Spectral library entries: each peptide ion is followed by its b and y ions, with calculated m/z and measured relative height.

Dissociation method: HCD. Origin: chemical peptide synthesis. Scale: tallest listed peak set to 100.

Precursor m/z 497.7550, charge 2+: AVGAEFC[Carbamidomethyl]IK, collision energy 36
147.113 27 y1
171.113 39 b2
228.134 24 b3
260.197 20 y2
420.228 41 y3
567.296 39 y4
696.339 21 y5
767.376 8 y6
824.397 100 y7

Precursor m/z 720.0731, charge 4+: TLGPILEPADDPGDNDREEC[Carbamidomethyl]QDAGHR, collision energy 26
175.119 6 y1
215.139 16 b2
220.622 1 y4^2
272.160 5 b3
369.199 3 y3
369.213 1 b4
422.180 2 y7^2
440.236 13 y4
482.297 15 b5
555.263 6 y5
585.908 78 y15^3
595.381 10 b6
624.250 6 y16^3
629.273 5 y10^2
683.322 3 y6
686.272 2 y18^3
686.787 3 y11^2
718.623 100 y19^3
724.424 20 b7
743.808 11 y12^2
761.637 3 y20^3
799.332 2 y21^3
801.321 7 y13^2
829.832 23 y14^2
843.353 2 y7
869.377 5 y23^3
878.359 98 y15^2
888.384 3 y24^3
892.514 1 b9
935.872 13 y16^2
993.386 14 y17^2
1007.541 1 b10
1028.904 6 y18^2
1077.431 35 y19^2
1122.568 5 b11
1141.952 5 y20^2
1198.494 3 y21^2

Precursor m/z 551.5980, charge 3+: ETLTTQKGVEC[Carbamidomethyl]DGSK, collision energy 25
147.113 2 y1
231.098 7 b2
283.616 1 y5^2
291.166 5 y3
348.137 3 y6^2
406.193 2 y4
490.229 9 y9^2
554.259 18 y10^2
566.224 9 y5
604.782 84 y11^2
655.306 100 y12^2
695.266 22 y6
711.848 44 y13^2
762.372 4 y14^2
794.335 2 y7
851.356 8 y8
979.451 2 y9

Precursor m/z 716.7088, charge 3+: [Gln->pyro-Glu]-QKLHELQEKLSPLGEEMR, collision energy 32
175.119 11 y1
240.134 24 b2
306.159 20 y2
353.218 9 b3
416.205 32 y7^2
430.735 5 b7^2
435.202 6 y3
459.721 6 y8^2
490.277 20 b4
495.256 2 b8^2
559.304 18 b9^2
564.245 4 y4
580.311 6 y10^2
615.846 28 b10^2
619.320 15 b5
621.266 39 y5
644.832 2 y11^2
659.362 26 b11^2
707.888 4 b12^2
708.861 3 y12^2
732.404 16 b6
734.350 22 y6
764.430 2 b13^2
765.403 8 y13^2
829.925 8 y14^2
831.403 100 y7
857.462 1 b15^2
860.462 18 b7
898.454 8 y15^2
918.435 76 y8
921.983 2 b16^2
954.996 2 y16^2
989.505 23 b8
1031.519 30 y9
1117.600 7 b9
1159.614 3 y10
1230.684 3 b10
1288.657 3 y11
1317.716 4 b11

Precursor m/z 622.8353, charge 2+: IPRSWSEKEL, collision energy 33
132.102 7 y1
367.245 4 b3
389.239 11 y3
492.767 11 b8^2
557.288 100 b9^2
566.293 37 y9^2
605.314 7 y5
640.357 11 b5
727.389 15 b6
856.431 100 b7
984.526 48 b8
1113.569 4 b9
1131.579 15 y9

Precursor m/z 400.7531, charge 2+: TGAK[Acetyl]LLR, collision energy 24
159.076 73 b2
175.119 30 y1
230.114 20 b3
286.200 23 y4^2
288.203 43 y2
321.719 53 y5^2
350.229 49 y6^2
400.219 21 b4
401.287 75 y3
513.303 9 b5
571.393 100 y4
626.387 4 b6
642.430 95 y5
699.451 96 y6

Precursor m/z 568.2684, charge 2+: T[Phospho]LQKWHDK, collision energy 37
147.113 100 y1
262.140 66 y2
399.199 86 y3
477.761 14 y7^2
585.278 75 y4
713.373 84 y5
841.432 44 y6
954.516 22 y7

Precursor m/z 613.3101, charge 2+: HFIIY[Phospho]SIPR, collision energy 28
175.119 5 y1
272.172 17 y2
285.135 64 b2
385.256 1 y3
398.219 15 b3
414.704 1 y6^2
472.288 4 y4
511.303 4 b4
715.317 14 y5
828.402 40 y6
841.364 1 b6
941.486 100 y7
954.448 3 b7
1088.554 55 y8

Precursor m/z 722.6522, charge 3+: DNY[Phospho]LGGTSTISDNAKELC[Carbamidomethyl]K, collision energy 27
147.113 5 y1
230.077 16 b2
307.143 3 y2
420.228 2 y3
473.107 54 b3
489.240 2 y8^2
532.756 4 y9^2
549.270 3 y4
586.191 7 b4
589.298 4 y10^2
639.822 4 y11^2
683.338 7 y12^2
733.861 8 y13^2
762.372 14 y14^2
790.883 100 y15^2
847.425 45 y16^2
862.445 3 y7
968.940 18 y17^2
977.472 2 y8
1064.504 12 y9
1177.588 3 y10
1278.636 3 y11